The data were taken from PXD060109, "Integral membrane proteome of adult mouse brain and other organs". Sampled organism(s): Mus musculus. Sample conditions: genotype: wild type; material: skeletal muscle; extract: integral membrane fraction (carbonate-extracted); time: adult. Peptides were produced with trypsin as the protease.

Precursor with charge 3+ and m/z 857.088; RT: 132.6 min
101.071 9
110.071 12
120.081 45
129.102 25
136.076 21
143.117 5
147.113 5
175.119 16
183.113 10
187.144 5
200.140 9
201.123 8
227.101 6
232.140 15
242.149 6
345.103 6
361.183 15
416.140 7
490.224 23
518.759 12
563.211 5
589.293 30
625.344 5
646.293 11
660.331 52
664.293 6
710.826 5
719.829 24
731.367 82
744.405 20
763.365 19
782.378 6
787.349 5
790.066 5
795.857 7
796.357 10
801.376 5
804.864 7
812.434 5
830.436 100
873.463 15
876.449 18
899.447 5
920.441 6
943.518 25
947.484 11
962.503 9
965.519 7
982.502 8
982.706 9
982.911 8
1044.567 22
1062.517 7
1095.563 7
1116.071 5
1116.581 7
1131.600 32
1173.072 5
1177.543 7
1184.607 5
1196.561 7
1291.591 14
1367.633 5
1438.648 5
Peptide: KTASEM[+15.9949]VLADDNFSTIVAAVEEGR
Estimated probability: 99%
Other contenders: none in contention
Matched intensity: 66%
Order not shown by the fragments: K1-M6
What each peak is:
175.119,y1 +R
232.140,y2 +G
361.183,y3 +E
490.224,y4 +E
589.293,y5 +V
660.331,y6 +A
731.367,y7 +A
830.436,y8 +V
943.518,y9 +I
1044.567,y10 +T
1131.600,y11 +S
664.293,b6
763.365,b7 +V
876.449,b8 +L
947.484,b9 +A
1062.517,b10 +D
1177.543,b11 +D
1291.591,b12 +N
646.293,b12(2+)
1438.648,b13 +F
719.829,b13(2+)
710.826,b13-18(2+)
804.864,b15-18(2+)
242.149,internal VAA
345.103,internal DDN
416.140,internal ADDN
120.081,imm. F